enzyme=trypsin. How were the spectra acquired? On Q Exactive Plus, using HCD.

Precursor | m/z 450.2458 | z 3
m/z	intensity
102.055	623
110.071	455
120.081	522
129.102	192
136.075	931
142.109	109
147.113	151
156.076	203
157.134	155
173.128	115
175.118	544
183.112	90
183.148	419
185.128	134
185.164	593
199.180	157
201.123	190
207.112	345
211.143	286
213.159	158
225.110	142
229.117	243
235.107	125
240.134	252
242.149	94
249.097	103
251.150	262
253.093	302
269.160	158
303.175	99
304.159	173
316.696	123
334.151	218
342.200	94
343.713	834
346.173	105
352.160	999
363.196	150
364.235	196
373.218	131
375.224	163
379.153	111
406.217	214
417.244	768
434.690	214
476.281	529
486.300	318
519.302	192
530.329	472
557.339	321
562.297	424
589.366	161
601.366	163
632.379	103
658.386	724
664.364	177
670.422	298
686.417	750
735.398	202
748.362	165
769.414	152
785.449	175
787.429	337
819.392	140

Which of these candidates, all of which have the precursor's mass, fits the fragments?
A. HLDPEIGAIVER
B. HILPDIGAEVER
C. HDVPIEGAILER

Candidate C. Looking at matched b and y ions, we get 3 for A, 4 for B and 14 for C.

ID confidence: 99%
Ion assignments: 102.055 = imm. E | 110.071 = imm. H | 175.118 = y1 | 225.110 = b4(2+) | 242.149 = int(GAI) | 253.093 = b2 | 304.159 = y2 | 334.151 = b3-H2O | 346.173 = b6(2+) | 352.160 = b3 | 417.244 = y3 | 530.329 = y4 | 562.297 = b5 | 601.366 = y5 | 658.386 = y6 | 748.362 = b7 | 769.414 = y7-H2O | 787.429 = y7 | 819.392 = b8